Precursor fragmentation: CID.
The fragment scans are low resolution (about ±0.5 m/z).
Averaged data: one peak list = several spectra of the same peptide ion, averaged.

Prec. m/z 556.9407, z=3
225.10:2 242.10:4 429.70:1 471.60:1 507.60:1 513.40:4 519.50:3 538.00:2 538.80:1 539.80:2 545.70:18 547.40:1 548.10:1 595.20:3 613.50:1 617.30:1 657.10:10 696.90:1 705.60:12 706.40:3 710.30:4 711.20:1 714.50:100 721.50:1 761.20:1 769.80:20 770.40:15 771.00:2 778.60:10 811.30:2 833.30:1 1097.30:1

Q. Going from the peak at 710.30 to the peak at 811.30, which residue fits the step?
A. A difference of 101.00 is observed; it matches threonine (T), residue mass 101.05.

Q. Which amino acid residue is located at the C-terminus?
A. Lysine, symbol K.

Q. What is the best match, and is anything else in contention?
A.
1. LQDSKGNDTDTYALK (firm, 99%)

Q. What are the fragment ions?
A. 595.20 is y5 | 710.30 is y6 | 811.30 is y7 | 657.10 is y12++ | 714.50 is y13++ | 778.60 is y14++ | 519.50 is y14+++ | 225.10 is b2-NH3 | 705.60 is b13++ or y13-H2O++ | 769.80 is y14-NH3++ or y14-H2O++ | 711.20 is y6 M+1

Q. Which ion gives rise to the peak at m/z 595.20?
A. m/z 595.20 corresponds to y5, i.e. the last 5 residues (TYALK), charge 1+.

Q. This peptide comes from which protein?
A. Flagellin (fliC, P04949), residues 307 to 321.

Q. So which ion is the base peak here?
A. m/z 714.50, ion y13++, the last 13 residues (DSKGNDTDTYALK), charge 2+.